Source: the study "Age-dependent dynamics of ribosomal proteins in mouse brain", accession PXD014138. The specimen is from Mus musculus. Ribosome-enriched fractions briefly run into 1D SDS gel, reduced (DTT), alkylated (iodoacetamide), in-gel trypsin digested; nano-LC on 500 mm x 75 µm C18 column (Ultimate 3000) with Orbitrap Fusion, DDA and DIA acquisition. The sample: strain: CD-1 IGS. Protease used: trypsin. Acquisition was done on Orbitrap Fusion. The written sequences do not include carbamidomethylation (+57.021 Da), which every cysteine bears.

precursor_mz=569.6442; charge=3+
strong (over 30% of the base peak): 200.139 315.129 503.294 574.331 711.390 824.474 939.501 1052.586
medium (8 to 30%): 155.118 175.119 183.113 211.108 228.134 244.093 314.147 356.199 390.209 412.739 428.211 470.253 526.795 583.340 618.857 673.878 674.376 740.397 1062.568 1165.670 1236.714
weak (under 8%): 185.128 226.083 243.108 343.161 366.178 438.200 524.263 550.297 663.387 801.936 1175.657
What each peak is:
m/z 175.12: y1+ +R
m/z 390.21: y4+ +GSA
m/z 503.29: y5+ +L
m/z 574.33: y6+ +A
m/z 711.39: y7+ +H
m/z 356.20: y7++
m/z 824.47: y8+ +L
m/z 412.74: y8++
m/z 939.50: y9+ +D
m/z 470.25: y9++
m/z 1052.59: y10+ +L
m/z 526.80: y10++
m/z 1165.67: y11+ +L
m/z 583.34: y11++
m/z 1236.71: y12+ +A
m/z 618.86: y12++
m/z 740.40: y14++ +N[Deamidated]Q
m/z 228.13: b2+ +NL
m/z 343.16: b3+ +N[Deamidated]
m/z 673.88: y13-H2O++
m/z 674.38: y13-NH3++
m/z 211.11: b2-NH3+
m/z 200.14: a2+
m/z 185.13: AL internal
m/z 244.09: N[Deamidated]Q internal
m/z 315.13: N[Deamidated]QA internal
m/z 366.18: DLH internal
m/z 428.21: LN[Deamidated]QA internal
Best hit: NLN[Deamidated]QALLDLHALGSAR
Confidence: very strong, 98%
Mods: deamidation on N3
Calculated monoisotopic mass: 1705.9111 Da
Precursor mass error: -0.2 ppm
Intensity explained: 87%
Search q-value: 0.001
Neutral mass: 1705.911 Da